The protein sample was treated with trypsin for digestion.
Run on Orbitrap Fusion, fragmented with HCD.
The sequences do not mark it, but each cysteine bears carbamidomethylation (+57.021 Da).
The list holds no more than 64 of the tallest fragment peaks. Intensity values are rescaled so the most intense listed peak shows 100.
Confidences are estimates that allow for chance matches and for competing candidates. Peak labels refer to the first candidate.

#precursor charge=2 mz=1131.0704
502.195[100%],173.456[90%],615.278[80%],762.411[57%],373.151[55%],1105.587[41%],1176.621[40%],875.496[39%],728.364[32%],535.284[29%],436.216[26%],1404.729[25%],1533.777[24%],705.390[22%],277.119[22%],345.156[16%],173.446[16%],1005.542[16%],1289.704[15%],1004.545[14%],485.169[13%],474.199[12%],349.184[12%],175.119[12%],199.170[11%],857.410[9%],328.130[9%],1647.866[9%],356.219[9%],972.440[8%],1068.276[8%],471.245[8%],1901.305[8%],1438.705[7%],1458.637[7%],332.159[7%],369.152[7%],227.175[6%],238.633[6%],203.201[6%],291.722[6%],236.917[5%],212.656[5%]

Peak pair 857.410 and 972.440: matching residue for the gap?
The difference is 115.030, which corresponds to aspartate (D), residue mass 115.027.

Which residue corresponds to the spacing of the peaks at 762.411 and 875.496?
Observed difference: 113.085. Matching residue: leucine or isoleucine (L/I). Residue mass: 113.084.

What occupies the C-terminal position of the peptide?
R, arginine.

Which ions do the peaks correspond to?
175.119 y_1+ +R; 349.184 y_3+ +SS; 436.216 y_4+ +S; 535.284 y_5+ +V; 705.390 y_7+ +GI; 762.411 y_8+ +G; 875.496 y_9+ +I; 1004.545 y_10+ +E; 1105.587 y_11+ +T; 1176.621 y_12+ +A; 1289.704 y_13+ +L; 1404.729 y_14+ +D; 1533.777 y_15+ +E; 373.151 b_3+ +(-17.03)-QNF; 502.195 b_4+ +E; 615.278 b_5+ +L; 728.364 b_6+ +L; 857.410 b_7+ +E; 972.440 b_8+ +D; 332.159 y_3-NH3+; 485.169 b_4-NH3+; 345.156 a_3+; 474.199 a_4+; 227.175 internal LL; 277.119 internal FE; 356.219 internal ELL; 471.245 internal LLED; 1005.542 y_10+ iso1

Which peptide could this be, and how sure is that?
(-17.03)-QNFELLEDLATEIGGIVSSSR - 0.99

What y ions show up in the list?
y1, y3, y4, y5, y7, y8, y9, y10, y11, y12, y13, y14 and y15.

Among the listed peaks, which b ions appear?
b3, b4, b5, b6, b7 and b8.